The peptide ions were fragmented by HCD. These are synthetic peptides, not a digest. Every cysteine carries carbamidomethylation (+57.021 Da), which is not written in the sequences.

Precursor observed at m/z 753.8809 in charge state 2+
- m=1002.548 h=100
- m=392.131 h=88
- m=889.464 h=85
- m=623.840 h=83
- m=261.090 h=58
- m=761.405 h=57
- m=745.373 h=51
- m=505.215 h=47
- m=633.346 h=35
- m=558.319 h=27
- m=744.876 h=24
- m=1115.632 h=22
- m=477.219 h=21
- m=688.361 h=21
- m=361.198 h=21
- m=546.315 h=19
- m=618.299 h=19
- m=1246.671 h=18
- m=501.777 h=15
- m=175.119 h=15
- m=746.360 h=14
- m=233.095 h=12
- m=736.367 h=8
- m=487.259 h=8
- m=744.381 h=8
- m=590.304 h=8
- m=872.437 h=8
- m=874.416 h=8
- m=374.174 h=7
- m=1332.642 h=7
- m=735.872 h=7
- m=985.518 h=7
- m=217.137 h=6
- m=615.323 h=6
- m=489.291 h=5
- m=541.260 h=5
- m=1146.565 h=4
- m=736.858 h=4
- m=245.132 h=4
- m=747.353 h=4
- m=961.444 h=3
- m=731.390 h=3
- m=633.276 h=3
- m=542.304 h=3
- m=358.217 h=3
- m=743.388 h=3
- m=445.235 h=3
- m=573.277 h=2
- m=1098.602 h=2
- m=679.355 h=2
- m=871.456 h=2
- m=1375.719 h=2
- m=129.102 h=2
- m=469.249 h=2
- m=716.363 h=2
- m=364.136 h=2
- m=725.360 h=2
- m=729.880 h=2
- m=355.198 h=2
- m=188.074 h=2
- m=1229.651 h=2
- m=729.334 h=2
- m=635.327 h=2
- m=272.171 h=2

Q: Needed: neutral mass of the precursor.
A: Neutral mass: 1505.747 Da; formula: (m/z − 1.00728) × 2.

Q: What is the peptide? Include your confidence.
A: MEMILQQSGKWR
Assignment confidence: almost certain
Could also be: none close

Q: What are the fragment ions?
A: 1002.55: y8, 392.13: b3, 889.46: y7, 623.84: y10^2, 261.09: b2, 761.41: y6, 745.37: p-17^2, 505.22: b4, 633.35: y5, 558.32: y9^2, 744.88: p-18^2, 1115.63: y9, 477.22: a4, 688.36: y11^2, 361.20: y2, 546.32: y4, 618.30: b5, 1246.67: y10, 501.78: y8^2, 175.12: y1, 746.36: b6, 233.10: a2, 487.26: internal EMIL, 744.38: y6-17, 590.30: a5, 872.44: y7-17, 874.42: b7, 374.17: internal EMI, 1332.64: b11, 985.52: y8-17, 217.14: internal MI-28, 615.32: y10-17^2, 489.29: y3, 1146.57: b10, 245.13: internal MI, 961.44: b8, 358.22: internal MIL, 743.39: y6-18, 445.24: y7^2, 1098.60: y9-17, 679.36: y11-18^2, 871.46: y7-18, 1375.72: y11, 364.14: a3, 1229.65: y10-17, 729.33: b6-17

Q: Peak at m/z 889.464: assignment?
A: That peak, m/z 889.464, is y7: the last 7 residues (QQSGKWR), charge 1+.

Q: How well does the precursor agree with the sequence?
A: m/z calculated: 753.8814. Resulting error: -0.7 ppm.

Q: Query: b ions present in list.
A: b2, b3, b4, b5, b6, b7, b8, b10 and b11.